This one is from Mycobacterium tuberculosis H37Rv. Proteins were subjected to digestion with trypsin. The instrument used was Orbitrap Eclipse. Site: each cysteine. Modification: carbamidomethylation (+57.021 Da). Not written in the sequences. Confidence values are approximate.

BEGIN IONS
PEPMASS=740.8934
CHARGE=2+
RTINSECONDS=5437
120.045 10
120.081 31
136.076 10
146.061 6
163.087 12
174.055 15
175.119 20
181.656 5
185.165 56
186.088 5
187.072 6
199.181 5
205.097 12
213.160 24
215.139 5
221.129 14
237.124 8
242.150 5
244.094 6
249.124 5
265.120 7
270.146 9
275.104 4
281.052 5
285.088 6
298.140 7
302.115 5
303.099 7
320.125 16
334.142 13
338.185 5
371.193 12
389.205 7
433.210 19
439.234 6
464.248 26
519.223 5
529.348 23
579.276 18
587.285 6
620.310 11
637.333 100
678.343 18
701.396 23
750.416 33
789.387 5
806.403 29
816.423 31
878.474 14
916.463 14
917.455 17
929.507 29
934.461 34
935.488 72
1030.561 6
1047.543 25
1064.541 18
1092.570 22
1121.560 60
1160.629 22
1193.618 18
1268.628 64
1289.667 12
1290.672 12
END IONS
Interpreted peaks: 175.12 (y1 +R) | 338.19 (y2 +Y) | 439.23 (y3 +T) | 637.33 (y5 +PT) | 750.42 (y6 +L) | 878.47 (y7 +Q) | 935.49 (y8 +G) | 1064.54 (y9 +E) | 1121.56 (y10 +G) | 1268.63 (y11 +F) | 213.16 (b2 +LV) | 620.31 (y5-NH3) | 185.17 (a2) | 186.09 (int GQ) | 187.07 (int GE) | 205.10 (int FG) | 237.12 (int TY-CO) | 242.15 (int QL) | 244.09 (int GEG) | 265.12 (int TY) | 334.14 (int FGE) | 433.21 (int VFGE) | 120.08 (imm(F)) | 136.08 (imm(Y))
Assignment: LVFGEGQLPTTYR 99%
Mods: none; Precursor error: +0.0 ppm; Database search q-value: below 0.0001; Source protein: Probable acyl-CoA dehydrogenase FadE10 (fadE10, P9WQF7); Measured neutral mass: 1479.772 Da; Order taken from the database: L1-V2, P9-T10